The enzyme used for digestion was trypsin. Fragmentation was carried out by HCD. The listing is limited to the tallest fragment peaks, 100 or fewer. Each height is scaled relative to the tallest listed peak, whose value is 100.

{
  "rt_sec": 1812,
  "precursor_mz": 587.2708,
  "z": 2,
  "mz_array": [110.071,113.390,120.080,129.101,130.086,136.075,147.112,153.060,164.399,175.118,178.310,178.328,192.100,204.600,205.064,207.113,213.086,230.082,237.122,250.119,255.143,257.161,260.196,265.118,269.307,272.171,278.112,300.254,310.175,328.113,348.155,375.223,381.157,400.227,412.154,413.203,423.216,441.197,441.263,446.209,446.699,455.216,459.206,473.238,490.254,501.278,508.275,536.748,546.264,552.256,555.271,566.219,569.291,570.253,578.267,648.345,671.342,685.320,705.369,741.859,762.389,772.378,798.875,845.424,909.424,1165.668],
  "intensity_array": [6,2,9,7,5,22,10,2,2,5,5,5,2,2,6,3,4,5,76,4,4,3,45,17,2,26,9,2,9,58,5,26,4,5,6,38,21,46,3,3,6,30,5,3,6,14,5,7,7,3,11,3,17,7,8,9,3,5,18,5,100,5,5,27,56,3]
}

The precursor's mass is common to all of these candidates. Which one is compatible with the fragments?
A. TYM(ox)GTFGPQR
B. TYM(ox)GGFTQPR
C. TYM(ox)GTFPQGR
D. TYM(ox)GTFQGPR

B
Series b and y, matched ions: 9 for A, 12 for B, 8 for C and 9 for D.

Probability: 0.99
Identified fragments: Imm-F 120.080 | Imm-Y 136.075 | y1 175.118 | internal-M(ox)G 205.064 | a2 237.122 | y2-NH3 255.143 | b2 265.118 | y2 272.171 | b3-CH4SO 348.155 | y3 400.227 | b3 412.154 | y8-CH4SO²⁺ 423.216 | y8-H2O²⁺ 446.209 | y8-NH3²⁺ 446.699 | y8²⁺ 455.216 | y4 501.278 | y9²⁺ 536.748 | precursor-CH4SO²⁺ 555.271 | precursor-H2O²⁺ 578.267 | y5 648.345 | y6 705.369 | y7 762.389 | y8-CH4SO 845.424 | y8 909.424